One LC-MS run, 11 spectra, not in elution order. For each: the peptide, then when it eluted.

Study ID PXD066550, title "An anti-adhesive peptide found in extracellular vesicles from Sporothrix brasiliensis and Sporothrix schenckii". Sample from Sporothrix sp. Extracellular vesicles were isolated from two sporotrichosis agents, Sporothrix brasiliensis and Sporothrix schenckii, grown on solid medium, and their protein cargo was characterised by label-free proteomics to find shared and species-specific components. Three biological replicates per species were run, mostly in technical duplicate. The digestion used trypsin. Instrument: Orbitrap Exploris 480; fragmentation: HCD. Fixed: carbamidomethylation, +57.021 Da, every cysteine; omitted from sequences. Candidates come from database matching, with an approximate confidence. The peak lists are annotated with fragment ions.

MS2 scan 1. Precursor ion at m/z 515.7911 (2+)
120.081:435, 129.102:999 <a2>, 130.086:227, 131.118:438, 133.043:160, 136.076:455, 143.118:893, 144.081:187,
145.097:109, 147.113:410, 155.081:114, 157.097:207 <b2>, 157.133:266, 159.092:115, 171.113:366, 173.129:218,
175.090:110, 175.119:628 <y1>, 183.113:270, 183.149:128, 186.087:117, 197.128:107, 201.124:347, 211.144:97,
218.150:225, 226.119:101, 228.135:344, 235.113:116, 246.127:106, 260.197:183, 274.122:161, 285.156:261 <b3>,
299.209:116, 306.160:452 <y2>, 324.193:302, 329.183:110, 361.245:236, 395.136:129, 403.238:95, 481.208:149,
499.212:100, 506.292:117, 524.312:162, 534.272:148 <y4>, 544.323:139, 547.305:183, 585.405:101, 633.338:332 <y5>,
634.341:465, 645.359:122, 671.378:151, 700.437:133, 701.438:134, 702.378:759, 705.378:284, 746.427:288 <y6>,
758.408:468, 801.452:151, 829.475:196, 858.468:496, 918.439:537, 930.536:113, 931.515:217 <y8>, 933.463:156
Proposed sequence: VGQIVLDMR (prob. 0.99)
RT (min): 57.6

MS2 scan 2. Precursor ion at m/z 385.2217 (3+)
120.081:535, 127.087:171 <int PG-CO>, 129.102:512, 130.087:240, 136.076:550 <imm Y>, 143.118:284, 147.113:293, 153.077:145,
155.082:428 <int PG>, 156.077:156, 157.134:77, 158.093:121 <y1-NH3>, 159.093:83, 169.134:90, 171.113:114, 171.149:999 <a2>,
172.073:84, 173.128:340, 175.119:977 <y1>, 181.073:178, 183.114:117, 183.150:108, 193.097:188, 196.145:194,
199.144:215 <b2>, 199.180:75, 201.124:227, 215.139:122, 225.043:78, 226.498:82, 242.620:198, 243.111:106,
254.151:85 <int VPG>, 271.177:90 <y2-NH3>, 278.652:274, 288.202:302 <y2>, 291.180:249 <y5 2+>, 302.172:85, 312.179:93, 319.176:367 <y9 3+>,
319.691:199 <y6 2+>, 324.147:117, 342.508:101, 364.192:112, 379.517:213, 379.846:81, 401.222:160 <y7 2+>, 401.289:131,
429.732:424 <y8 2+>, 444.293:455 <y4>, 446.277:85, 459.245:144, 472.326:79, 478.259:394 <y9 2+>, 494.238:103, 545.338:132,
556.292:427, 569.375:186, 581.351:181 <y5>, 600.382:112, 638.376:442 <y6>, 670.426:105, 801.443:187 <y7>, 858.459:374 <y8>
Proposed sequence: VVPGYGHGVLR (prob. 0.99)
RT (min): 37.3

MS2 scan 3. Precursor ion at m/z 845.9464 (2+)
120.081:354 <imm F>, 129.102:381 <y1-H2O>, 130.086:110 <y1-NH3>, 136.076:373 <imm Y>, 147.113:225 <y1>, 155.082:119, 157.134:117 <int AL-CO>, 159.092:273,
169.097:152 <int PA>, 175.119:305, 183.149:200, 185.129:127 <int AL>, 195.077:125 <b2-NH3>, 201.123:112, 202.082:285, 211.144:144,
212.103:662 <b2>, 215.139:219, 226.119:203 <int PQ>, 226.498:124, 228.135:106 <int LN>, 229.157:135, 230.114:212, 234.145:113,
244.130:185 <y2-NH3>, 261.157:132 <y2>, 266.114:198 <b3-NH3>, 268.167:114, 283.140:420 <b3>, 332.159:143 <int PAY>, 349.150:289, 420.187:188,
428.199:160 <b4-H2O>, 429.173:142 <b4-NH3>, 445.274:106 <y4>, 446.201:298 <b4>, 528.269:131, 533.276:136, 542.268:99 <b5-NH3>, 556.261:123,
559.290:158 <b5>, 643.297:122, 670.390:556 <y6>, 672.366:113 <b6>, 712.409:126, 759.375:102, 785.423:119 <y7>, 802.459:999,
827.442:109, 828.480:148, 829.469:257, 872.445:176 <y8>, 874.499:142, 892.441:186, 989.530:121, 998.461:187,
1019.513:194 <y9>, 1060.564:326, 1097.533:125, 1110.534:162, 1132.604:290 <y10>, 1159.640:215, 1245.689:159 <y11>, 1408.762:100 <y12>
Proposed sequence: NPAYILFSDPQALNK (prob. 0.99)
RT (min): 85.9

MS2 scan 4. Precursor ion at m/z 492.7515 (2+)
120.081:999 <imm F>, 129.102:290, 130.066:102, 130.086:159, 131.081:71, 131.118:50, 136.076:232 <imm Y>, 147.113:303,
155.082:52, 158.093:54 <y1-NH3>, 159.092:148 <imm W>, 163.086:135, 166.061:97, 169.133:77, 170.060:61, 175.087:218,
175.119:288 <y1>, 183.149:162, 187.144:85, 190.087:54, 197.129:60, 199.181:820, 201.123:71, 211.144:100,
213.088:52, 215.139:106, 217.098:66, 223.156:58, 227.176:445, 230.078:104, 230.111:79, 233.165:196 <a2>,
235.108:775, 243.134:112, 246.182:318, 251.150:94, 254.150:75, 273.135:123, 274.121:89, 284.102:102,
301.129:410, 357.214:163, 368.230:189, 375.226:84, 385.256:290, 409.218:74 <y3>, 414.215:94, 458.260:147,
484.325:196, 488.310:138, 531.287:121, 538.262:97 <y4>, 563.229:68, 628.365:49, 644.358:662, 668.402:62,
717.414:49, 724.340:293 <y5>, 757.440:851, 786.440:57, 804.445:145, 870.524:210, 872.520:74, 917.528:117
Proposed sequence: FLWEAYR (prob. 0.95)
RT (min): 73.3

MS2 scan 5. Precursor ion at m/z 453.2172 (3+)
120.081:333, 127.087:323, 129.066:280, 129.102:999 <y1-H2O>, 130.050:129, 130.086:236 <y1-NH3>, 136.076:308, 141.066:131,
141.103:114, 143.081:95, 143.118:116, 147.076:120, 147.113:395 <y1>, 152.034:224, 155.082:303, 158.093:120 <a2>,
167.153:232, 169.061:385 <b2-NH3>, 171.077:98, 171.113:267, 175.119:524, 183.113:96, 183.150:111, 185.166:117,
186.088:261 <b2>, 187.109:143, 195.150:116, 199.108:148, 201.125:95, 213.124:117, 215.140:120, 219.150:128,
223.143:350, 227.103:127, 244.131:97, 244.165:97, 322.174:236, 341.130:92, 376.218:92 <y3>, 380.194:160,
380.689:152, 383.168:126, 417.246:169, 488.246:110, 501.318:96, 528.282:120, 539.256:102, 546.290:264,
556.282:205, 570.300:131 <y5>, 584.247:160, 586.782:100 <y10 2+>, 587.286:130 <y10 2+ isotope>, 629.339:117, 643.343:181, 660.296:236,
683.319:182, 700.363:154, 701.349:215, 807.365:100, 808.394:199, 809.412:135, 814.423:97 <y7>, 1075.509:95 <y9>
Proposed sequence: GQPTCLMGHTQK (prob. 0.99)
Probably mixed in: KANQGGVGPEIER (3+), giving y1 175.119, y3 417.246, y4 546.290, b6 556.282, y5 643.343, y6 700.363
RT (min): 23.2

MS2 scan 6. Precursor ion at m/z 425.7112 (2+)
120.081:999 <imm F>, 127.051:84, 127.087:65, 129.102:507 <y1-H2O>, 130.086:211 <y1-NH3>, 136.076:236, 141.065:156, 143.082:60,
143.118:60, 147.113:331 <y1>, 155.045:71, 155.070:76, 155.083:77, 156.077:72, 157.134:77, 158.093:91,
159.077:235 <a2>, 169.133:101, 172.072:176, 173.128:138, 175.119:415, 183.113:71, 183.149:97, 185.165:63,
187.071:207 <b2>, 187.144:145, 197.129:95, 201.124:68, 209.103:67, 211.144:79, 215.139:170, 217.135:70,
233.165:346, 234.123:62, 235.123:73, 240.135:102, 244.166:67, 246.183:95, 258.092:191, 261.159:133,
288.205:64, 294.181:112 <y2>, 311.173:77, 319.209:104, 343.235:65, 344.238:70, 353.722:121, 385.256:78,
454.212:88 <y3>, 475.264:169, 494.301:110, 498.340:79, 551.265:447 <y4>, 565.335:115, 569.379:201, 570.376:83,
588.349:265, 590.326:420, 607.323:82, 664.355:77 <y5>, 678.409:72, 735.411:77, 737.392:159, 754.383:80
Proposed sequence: GEIPCFK (prob. 0.95)
RT (min): 45.3

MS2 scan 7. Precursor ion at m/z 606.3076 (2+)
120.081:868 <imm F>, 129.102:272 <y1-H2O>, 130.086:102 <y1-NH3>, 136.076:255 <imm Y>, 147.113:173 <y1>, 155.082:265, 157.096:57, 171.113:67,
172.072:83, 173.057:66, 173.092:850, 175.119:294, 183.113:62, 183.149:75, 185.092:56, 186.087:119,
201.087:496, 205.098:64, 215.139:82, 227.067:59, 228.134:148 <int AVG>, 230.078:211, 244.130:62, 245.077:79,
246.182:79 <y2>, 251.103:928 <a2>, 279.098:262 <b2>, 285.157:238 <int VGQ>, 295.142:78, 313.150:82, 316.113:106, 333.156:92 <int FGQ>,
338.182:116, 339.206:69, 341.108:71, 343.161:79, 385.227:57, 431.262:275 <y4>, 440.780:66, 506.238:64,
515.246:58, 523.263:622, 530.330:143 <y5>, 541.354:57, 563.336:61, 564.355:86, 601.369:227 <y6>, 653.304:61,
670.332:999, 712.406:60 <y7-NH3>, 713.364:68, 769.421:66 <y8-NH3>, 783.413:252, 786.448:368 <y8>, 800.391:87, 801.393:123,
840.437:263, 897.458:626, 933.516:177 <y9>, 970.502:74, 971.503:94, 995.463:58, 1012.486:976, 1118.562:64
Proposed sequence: DYFGQAVGQVK (prob. 0.99)
RT (min): 56.9

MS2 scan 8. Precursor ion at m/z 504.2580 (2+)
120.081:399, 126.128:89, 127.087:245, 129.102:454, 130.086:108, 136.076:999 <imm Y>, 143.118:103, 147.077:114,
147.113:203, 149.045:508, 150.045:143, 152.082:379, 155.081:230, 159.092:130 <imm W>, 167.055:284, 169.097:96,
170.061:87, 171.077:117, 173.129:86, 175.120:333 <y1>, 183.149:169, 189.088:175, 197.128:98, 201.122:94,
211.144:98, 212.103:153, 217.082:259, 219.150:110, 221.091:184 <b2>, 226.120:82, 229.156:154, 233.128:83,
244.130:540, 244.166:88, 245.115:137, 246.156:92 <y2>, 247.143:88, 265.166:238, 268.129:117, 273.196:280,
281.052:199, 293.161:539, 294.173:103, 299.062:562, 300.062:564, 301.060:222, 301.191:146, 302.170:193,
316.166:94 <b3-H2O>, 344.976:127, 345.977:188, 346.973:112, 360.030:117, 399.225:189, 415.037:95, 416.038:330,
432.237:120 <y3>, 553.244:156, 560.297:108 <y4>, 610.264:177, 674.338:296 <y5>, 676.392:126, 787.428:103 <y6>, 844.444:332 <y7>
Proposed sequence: YGLNQWAR (prob. 0.99)
RT (min): 52.4

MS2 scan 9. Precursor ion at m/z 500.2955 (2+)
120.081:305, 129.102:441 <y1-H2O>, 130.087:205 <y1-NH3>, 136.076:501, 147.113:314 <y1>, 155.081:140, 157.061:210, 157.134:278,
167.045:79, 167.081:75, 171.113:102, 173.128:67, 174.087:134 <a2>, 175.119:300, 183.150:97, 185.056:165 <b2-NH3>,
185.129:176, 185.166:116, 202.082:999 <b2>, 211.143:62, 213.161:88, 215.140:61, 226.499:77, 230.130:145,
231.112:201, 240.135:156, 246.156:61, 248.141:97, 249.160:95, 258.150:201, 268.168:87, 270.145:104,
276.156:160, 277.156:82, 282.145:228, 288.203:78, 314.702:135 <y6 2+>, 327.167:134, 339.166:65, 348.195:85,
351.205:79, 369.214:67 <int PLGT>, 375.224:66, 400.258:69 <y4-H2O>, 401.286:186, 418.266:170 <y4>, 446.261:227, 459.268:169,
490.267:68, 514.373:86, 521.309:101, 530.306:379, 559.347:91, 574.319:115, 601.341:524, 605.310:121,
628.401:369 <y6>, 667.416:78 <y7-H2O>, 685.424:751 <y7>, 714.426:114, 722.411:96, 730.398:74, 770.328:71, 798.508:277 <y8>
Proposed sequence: SNLGPLGTIK (prob. 0.99)
RT (min): 54.0

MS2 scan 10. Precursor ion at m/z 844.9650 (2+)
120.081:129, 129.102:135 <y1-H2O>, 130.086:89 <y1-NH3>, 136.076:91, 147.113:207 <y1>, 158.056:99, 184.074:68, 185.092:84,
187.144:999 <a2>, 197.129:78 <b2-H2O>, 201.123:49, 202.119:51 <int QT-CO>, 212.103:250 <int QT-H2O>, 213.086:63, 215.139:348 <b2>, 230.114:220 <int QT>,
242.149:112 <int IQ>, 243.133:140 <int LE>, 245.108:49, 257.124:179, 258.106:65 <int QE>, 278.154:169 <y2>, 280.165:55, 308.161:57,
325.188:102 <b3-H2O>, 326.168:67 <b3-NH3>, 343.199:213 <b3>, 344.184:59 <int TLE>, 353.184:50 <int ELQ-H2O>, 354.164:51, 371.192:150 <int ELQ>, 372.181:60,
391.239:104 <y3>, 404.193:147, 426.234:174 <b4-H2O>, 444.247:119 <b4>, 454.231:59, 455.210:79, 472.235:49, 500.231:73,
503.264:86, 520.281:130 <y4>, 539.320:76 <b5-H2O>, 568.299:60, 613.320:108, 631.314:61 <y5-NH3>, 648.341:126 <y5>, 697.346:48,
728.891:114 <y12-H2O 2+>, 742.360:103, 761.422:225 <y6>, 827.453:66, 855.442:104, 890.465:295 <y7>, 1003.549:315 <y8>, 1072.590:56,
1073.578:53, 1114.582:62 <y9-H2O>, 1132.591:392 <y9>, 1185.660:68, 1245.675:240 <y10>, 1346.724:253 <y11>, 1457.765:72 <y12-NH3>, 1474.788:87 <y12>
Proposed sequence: TIQTLELELQEIMK (prob. 0.99)
RT (min): 94.2

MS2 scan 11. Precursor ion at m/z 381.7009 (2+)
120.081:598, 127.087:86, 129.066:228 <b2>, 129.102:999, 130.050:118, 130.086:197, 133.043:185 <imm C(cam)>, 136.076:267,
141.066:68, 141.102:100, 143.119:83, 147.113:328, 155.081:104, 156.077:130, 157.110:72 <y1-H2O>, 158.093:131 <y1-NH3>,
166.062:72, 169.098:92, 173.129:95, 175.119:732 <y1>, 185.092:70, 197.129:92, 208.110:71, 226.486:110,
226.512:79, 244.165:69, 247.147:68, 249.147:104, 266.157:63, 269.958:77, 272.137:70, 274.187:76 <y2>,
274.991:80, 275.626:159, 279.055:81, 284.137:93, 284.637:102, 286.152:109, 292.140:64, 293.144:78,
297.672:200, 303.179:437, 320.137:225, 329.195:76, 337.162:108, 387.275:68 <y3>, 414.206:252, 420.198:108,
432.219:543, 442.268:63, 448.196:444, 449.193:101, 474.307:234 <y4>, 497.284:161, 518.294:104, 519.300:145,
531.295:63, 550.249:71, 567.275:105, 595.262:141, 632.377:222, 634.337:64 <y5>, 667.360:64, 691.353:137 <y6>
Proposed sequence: AGCSLVR (prob. 0.99)
RT (min): 18.4